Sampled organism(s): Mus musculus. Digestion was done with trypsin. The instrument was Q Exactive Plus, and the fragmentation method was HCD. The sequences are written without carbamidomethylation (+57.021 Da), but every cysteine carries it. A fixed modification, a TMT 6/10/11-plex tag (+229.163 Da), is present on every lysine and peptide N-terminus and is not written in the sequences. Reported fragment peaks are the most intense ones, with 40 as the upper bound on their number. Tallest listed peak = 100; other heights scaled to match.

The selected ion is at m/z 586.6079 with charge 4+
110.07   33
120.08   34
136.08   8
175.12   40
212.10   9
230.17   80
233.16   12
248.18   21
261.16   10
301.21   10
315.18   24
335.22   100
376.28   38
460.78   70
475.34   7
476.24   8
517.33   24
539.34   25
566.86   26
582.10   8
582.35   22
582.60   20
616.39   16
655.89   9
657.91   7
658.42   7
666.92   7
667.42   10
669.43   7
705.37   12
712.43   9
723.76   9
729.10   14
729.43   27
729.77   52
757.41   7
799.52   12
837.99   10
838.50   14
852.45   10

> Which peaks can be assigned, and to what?
175.12 = y1 | 669.43 = y3 | 335.22 = y3^2 | 655.89 = y9^2 | 712.43 = y10^2 | 301.21 = b1 | 460.78 = b4^2 | 517.33 = b5^2 | 566.86 = b6^2 | 616.39 = b7^2 | 666.92 = b8^2 | 837.99 = b11^2 | 657.91 = b8-H2O^2 | 582.10 = parent-H2O^4 | 582.35 = parent-NH3^4 | 110.07 = Imm-H | 120.08 = Imm-F | 230.17 = intact tag | 582.60 = parent-NH3^4 isotope | 658.42 = b8-H2O^2 isotope | 667.42 = b8^2 isotope | 838.50 = b11^2 isotope

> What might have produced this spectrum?
AFKDIVVTINDHKR (confidence 99%)

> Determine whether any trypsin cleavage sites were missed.
It contains 2, located after K3 and K13.

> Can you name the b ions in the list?
b1, b4, b5, b6, b7, b8 and b11.